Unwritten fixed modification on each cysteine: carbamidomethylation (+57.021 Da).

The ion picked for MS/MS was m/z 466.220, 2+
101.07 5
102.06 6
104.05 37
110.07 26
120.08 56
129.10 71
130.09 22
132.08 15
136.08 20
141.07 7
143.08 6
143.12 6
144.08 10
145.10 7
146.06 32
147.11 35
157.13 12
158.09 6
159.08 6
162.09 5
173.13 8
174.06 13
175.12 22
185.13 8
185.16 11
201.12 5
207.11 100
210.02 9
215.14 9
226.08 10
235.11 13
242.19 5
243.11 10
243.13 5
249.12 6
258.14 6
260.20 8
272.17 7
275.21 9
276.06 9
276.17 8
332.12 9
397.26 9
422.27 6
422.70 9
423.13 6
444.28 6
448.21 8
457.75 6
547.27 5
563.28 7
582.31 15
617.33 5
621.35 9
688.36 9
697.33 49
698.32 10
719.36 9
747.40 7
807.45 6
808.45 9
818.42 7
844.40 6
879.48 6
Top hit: SFDCFKK
Reliability: 99%
Modifications: only the fixed ones
Elemental formula: C42H62N10O12S
Calculated mass: 930.4269 Da
Intensity explained: 46%
Bond coverage: 6 of 6
Cleavage: one end was not made by the enzyme
Assigned peaks: 120.08 -> imm F; 129.10 -> y1-H2O; 130.09 -> y1-NH3; 147.11 -> y1; 207.11 -> a2; 235.11 -> b2; 275.21 -> y2; 332.12 -> b3-H2O; 422.27 -> y3; 422.70 -> y6²⁺; 423.13 -> internal FDC; 582.31 -> y4; 697.33 -> y5; 844.40 -> y6

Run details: Sampled organism(s): Mus musculus. Conditions of this sample: genotype: wild type; material: forebrain; extract: integral membrane fraction (carbonate-extracted); time: adult. Digestion was done with trypsin.